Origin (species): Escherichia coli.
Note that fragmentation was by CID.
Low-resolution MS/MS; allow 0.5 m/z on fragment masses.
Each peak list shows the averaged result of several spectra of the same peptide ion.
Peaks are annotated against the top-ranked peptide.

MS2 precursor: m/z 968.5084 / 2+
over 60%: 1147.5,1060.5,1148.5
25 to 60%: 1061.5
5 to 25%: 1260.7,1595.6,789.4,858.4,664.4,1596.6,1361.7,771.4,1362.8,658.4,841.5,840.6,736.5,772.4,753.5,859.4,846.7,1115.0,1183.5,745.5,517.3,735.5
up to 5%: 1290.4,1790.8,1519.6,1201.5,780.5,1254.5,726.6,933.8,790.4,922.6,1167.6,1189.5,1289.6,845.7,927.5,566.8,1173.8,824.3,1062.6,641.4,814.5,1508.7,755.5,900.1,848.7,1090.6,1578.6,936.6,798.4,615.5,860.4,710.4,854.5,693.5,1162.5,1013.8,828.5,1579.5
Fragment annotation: 517.3: y5, 664.4: y6 +F, 735.5: y7 +A, 1060.5: y10 +PDL, 1147.5: y11 +S, 1260.7: y12 +I, 1361.7: y13 +T, 1508.7: y14 +M(ox), 1595.6: y15 +S, 798.4: y15(2+), 789.4: b7, 1201.5: b11, 658.4: b6-H2O, 771.4: b7-H2O, 858.4: b8-H2O, 1183.5: b11-H2O, 790.4: b7 isotope, 1061.5: y10 isotope, 1148.5: y11 isotope, 1362.8: y13 isotope, 1596.6: y15 isotope
Call: NLLSM(ox)TISPDLAFVDGVK
Match confidence: high
Lower-ranked matches: nothing close
Modifications: oxidation on M5 | Intensity explained: 71% | Stretches of unproven order: N1-L3, P9-L11, V14-K18